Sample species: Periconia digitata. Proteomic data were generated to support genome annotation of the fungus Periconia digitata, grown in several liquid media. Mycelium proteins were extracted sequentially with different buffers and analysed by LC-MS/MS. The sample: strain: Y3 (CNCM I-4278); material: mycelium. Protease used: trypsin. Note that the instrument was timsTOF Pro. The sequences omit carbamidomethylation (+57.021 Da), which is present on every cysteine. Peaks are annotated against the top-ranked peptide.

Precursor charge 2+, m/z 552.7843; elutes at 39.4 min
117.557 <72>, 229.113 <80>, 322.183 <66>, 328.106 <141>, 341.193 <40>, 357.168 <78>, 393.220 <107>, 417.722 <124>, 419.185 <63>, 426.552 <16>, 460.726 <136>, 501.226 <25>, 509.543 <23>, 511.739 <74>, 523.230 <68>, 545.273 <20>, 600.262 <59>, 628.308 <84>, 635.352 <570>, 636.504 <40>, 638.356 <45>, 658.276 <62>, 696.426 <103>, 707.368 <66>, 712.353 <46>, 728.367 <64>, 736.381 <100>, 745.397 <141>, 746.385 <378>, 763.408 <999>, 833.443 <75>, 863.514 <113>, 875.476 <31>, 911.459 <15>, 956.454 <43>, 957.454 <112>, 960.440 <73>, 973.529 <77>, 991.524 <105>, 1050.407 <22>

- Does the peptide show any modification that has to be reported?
  Yes, the peptide is modified: acetylation on the N-terminus.

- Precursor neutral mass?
  The value is 1103.554 Da, the product of (m/z − 1.00728) and 2.

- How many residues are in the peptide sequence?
  The peptide is 9 residues long.

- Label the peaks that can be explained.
  393.220: y3 | 635.352: y5 | 763.408: y6 | 991.524: y8 | 712.353: b6 | 745.397: y6-H2O | 746.385: y6-NH3

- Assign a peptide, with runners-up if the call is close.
  [+42.0106]-ADLQELFAR 95%

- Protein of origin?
  EDC4-like protein pdc1 beta-propeller domain-containing protein (PDIGIT_LOCUS6962, A0A9W4UDB8), residues 2 to 10.

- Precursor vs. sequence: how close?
  Error -6.4 ppm vs. calculated m/z 552.7878.

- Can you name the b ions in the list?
  b6.